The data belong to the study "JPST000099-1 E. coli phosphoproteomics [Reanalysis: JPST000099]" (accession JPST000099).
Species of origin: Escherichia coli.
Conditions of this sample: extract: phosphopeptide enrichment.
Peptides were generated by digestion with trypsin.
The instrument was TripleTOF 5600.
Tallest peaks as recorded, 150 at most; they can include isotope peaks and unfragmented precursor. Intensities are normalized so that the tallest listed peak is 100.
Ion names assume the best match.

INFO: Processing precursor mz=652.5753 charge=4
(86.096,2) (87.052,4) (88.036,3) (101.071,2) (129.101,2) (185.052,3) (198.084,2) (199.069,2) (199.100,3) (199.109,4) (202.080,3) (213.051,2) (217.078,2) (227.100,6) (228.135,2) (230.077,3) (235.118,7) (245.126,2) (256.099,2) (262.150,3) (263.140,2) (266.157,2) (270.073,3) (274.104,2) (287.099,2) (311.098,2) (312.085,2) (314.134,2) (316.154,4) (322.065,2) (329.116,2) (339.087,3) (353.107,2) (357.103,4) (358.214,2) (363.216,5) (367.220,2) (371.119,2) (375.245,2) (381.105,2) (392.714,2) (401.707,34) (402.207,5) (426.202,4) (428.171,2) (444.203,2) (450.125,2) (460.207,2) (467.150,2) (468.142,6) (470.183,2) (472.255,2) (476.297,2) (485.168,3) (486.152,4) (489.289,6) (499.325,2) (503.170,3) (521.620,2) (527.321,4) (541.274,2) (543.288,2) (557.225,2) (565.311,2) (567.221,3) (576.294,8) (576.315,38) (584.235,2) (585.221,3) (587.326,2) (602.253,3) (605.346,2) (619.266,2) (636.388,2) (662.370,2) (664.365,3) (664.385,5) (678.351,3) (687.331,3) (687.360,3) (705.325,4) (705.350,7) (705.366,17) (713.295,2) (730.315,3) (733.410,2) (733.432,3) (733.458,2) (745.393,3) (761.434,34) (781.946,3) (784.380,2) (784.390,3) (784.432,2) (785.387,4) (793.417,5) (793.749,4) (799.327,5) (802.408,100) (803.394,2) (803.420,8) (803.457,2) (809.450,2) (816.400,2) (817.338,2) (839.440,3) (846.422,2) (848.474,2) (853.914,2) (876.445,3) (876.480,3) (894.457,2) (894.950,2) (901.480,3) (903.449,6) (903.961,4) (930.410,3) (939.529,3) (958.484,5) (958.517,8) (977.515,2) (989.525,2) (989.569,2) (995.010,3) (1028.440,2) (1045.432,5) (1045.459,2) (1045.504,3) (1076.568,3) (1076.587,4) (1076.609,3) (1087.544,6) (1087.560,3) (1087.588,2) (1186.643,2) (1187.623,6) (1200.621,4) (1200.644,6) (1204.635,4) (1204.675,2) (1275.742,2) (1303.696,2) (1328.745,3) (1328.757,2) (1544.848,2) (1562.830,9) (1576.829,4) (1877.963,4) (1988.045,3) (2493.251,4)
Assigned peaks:
ion	m/z
y2+ +SR	262.150
y5+ +SNI	576.315
y6+ +E	705.350
y7+ +P	802.408
y7++	401.707
y8+ +V	901.480
y9+ +G	958.484
y10+ +E	1087.544
y11+ +I	1200.621
y12+ +K	1328.745
y14+ +PH	1562.830
y14+++	521.620
y15++ +D	839.440
y17+ +SL	1877.963
y20+++ +EVQ	745.393
y22+++ +GS	793.417
y23+ +N(deam)	2493.251
b2+ +NN(deam)	230.077
b3+ +G	287.099
b5+ +SE	503.170
b6+ +V	602.253
b7+ +Q	730.315
b8+ +S	817.338
b9+ +L	930.410
b10+ +D	1045.432
b16++	853.914
b17++ +V	903.449
y2-NH3+	245.126
y3-NH3+	358.214
y4-NH3+	472.255
y6-H2O+	687.331
y7-H2O+	784.390
y7-NH3+	785.387
y14-H2O+	1544.848
y18-H2O+	1988.045
y18-NH3++	995.010
b2-NH3+	213.051
b3-NH3+	270.073
b4-NH3+	357.103
b5-H2O+	485.168
b5-NH3+	486.152
b6-H2O+	584.235
b6-NH3+	585.221
b8-H2O+	799.327
b15-H2O++	816.400
a2+	202.080
VQ internal	228.135
PH internal	235.118
GSE internal	274.104
PES internal	314.134
SEV internal	316.154
PHK internal	363.216
PHKI internal	476.297
PHKIE internal	605.346
imm L/I	86.096
imm Q	101.071
y7++ M+1	402.207
y22+++ M+1	793.749
Proposed sequence: NN(deam)GSEVQSLDPHKIEGVPESNISR, 0.95; alternatively N(deam)NGSEVQSLDPHKIEGVPESNISR, 0.05
Modifications: deamidation on N2
Formula: C108H175N33O42
Theoretical neutral mass: 2606.2572 Da
Share of listed intensity explained: 54%
Backbone bonds with an ion: 19 of 23
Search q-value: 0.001
Neutral mass: 2606.272 Da
Order taken from the database: P11-H12, S20-I22, S23-R24